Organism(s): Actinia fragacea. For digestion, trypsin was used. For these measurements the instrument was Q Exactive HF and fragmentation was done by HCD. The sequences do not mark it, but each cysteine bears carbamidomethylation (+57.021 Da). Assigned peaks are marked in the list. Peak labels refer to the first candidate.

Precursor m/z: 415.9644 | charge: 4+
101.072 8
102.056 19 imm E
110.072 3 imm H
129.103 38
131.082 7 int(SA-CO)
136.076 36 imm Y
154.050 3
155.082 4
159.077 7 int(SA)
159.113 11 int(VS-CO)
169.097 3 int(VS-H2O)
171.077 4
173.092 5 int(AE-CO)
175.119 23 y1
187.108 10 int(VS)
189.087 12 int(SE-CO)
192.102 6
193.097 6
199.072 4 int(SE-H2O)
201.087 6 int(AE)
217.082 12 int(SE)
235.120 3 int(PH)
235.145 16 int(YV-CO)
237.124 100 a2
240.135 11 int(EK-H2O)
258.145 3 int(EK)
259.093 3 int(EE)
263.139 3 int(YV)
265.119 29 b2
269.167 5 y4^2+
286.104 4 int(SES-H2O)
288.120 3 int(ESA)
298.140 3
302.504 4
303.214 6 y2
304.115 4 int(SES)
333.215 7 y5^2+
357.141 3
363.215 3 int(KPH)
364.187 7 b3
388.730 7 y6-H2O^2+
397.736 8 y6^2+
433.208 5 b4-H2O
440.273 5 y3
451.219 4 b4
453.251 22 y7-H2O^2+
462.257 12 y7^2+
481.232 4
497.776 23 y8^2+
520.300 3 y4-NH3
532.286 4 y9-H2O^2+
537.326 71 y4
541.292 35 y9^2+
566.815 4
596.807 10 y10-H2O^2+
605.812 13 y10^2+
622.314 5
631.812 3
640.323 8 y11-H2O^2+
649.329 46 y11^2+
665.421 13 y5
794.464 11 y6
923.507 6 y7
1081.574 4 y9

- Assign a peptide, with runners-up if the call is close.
    TYVSESAEEKPHKR (confident, 99%)

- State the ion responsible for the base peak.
  The ion observed at m/z 237.124 is a2. It represents the first 2 residues (TY), charge 1+, minus CO.